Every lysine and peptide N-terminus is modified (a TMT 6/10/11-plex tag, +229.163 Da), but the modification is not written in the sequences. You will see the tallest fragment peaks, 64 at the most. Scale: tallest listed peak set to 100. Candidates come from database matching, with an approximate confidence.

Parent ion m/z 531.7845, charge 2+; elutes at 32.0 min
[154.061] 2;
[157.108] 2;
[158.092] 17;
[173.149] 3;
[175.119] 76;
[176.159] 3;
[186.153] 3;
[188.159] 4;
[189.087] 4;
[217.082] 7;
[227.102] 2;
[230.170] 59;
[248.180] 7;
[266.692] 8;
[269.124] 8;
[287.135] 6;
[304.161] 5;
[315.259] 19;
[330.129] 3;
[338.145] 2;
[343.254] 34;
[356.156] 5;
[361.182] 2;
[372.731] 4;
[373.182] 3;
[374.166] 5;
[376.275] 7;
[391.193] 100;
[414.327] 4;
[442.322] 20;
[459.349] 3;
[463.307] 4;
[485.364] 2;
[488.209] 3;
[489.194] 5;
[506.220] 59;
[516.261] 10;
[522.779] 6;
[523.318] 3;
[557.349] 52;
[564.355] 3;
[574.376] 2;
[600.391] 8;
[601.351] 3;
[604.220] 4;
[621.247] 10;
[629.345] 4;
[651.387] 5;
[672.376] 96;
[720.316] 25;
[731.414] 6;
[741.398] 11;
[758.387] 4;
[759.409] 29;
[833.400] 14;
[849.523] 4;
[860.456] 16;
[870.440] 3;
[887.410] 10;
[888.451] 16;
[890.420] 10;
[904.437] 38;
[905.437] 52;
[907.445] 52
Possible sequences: {"LVDDSER": 0.99}
Modifications: only the fixed ones
Elemental formula: C41[13C]4H76N11[15N]O17
Precursor mass error: -1.1 ppm
Intensity explained: 71%
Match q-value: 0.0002
Protein match: Dynein heavy chain, cytoplasmic (Dhc64C, P37276)
Residues: 2822-2828
Species: Drosophila melanogaster
Order not shown by the fragments: none
Ion assignments: [(175.119, "y1 +R"), (304.161, "y2 +E"), (391.193, "y3 +S"), (506.220, "y4 +D"), (621.247, "y5 +D"), (720.316, "y6 +V"), (343.254, "b1 +L"), (442.322, "b2 +V"), (557.349, "b3 +D"), (672.376, "b4 +D"), (759.409, "b5 +S"), (888.451, "b6 +E"), (157.108, "y1-H2O"), (158.092, "y1-NH3"), (287.135, "y2-NH3"), (373.182, "y3-H2O"), (374.166, "y3-NH3"), (488.209, "y4-H2O"), (489.194, "y4-NH3"), (604.220, "y5-NH3"), (741.398, "b5-H2O"), (870.440, "b6-H2O"), (315.259, "a1"), (414.327, "a2"), (731.414, "a5"), (860.456, "a6"), (522.779, "precursor-H2O++"), (189.087, "internal-SE-CO"), (217.082, "internal-SE"), (330.129, "internal-VDD"), (230.170, "intact tag")]

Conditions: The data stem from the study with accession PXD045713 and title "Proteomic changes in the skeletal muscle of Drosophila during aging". This sample is of Drosophila melanogaster origin. Sample conditions: run type: fraction series; strain: w1118; material: thorax (skeletal muscle), male; mixed conditions: age 1 week and 8 weeks; fraction: 2. Enzyme used for proteolysis: trypsin. The spectra come from Orbitrap Fusion, and fragmentation was by HCD.